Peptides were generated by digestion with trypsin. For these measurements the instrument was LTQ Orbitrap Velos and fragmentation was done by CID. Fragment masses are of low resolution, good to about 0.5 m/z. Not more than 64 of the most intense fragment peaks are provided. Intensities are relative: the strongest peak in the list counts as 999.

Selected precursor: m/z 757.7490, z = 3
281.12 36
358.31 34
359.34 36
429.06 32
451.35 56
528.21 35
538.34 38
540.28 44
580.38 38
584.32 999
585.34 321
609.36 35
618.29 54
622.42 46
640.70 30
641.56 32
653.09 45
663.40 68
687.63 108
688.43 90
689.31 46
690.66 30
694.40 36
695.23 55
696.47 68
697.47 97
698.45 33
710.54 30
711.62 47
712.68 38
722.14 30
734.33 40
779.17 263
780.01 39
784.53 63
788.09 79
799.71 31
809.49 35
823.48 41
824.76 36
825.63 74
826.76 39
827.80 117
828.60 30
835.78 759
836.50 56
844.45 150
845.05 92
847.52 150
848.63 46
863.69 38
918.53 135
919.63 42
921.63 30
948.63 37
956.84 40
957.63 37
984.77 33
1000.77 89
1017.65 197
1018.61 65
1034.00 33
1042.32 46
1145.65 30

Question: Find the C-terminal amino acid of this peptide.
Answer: Arginine, written R.

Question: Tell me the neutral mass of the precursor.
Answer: The m/z less the proton mass (1.00728), all multiplied by 3, is 2270.225 Da.

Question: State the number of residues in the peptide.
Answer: 19 amino acid residues.

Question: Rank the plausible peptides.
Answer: [+304.2054]-GDSVALAVQNDLSIPQSPR [very likely, 90%]

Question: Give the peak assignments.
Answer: {"y3": 359.34, "y5": 584.32, "y5+i": 585.34, "b4": 663.40, "b11^2": 687.63, "y6": 697.47, "y6+i": 698.45, "b13-18^2": 779.17, "y7": 784.53, "b14-18^2": 835.78, "b14^2": 844.45, "b6": 847.52, "b6+i": 848.63, "b7": 918.53, "b7+i": 919.63, "b17^2": 1000.77, "b8": 1017.65, "b8+i": 1018.61, "b9": 1145.65}

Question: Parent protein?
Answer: Serine/threonine-protein kinase 16 (Stk16, P57760, Rattus norvegicus), residues 242 to 260.

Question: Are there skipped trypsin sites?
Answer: It has none.